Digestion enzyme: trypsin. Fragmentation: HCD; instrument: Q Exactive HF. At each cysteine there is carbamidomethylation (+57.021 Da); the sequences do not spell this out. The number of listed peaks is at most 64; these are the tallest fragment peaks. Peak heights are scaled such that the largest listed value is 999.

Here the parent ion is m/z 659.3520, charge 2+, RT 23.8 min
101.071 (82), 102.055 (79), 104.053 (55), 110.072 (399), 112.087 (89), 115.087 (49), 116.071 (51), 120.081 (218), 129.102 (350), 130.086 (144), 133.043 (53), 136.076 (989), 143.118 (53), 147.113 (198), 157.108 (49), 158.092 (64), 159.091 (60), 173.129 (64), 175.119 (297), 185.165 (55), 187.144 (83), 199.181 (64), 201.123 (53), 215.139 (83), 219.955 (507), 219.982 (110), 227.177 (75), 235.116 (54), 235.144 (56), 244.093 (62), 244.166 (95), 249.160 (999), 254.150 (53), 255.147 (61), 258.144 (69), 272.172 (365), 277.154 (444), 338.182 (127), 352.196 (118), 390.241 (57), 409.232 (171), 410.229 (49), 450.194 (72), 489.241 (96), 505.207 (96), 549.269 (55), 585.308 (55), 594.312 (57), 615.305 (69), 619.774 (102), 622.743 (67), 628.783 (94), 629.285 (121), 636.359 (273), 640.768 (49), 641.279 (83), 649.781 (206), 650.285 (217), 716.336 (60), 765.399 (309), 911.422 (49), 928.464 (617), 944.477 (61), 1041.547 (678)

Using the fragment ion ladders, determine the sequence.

Precursor: m/z 659.3520; charge: 2+; neutral mass: 1316.689 Da.

We read the y series from the C-terminus, starting from water plus a proton (19.018):
y1 175.119: +156.101 = R
y2 272.172: +97.053 = P
y3 409.232: +137.060 = H
y5 636.359: +227.127 = a gap, perhaps A + R, or L/I + N, or Q + V
y6 765.399: +129.040 = E
y7 928.464: +163.065 = Y
y8 1041.547: +113.083 = L/I
Final y -> MH+: 276.15 = a gap, perhaps L/I + Y

b series from the N-terminal end, starting value H+ (1.007):
b2 277.154: +276.147 = a gap, perhaps L/I + Y
b3 390.241: +113.087 = L/I

From these steps alone: [276.147 Da]LYE[227.127 Da]HPR. Any L could be I.

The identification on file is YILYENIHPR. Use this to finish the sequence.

Gap 276.147 -> YI (276.147)
Gap 227.127 -> NI (227.127)
Total: 1316.688 Da calculated, 1316.689 Da from the precursor.

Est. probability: 99%
Labelled peaks:
175.119  y1
272.172  y2
409.232  y3
636.359  y5
765.399  y6
928.464  y7
1041.547  y8
277.154  b2
390.241  b3
157.108  y1-H2O
158.092  y1-NH3
255.147  y2-NH3
249.160  a2
199.181  int(IL-CO)
227.177  int(IL)
244.093  int(EN)
102.055  imm. E
110.072  imm. H
112.087  imm. R-NH3
136.076  imm. Y